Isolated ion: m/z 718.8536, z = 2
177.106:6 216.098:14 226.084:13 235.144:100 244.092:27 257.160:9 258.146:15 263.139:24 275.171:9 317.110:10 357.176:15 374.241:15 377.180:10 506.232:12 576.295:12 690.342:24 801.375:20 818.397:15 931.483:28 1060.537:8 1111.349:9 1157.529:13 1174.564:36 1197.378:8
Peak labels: 275.171 = y2 | 374.241 = y3 | 576.295 = y5 | 690.342 = y6 | 818.397 = y7 | 931.483 = y8 | 1060.537 = y9 | 1174.564 = y10 | 263.139 = b2 | 377.180 = b3 | 506.232 = b4 | 257.160 = y2-H2O | 258.146 = y2-NH3 | 801.375 = y7-NH3 | 1157.529 = y10-NH3 | 235.144 = a2 | 216.098 = NE-CO internal | 226.084 = NE-H2O internal | 244.092 = NE internal | 317.110 = NSD internal | 357.176 = NEL internal
Putative peptide: YVNELQNSDVQK (0.99)
Modifications: none
Formula: C61H97N17O23
Mass error: -1.2 ppm
Cleavages seen: 8 of 11
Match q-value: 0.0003
Observed mass: 1435.693 Da

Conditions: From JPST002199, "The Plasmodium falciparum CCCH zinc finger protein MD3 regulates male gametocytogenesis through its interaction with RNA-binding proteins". Sample conditions: organism: Plasmodium falciparum. The proteins underwent trypsin digestion. Spectra were acquired by HCD fragmentation.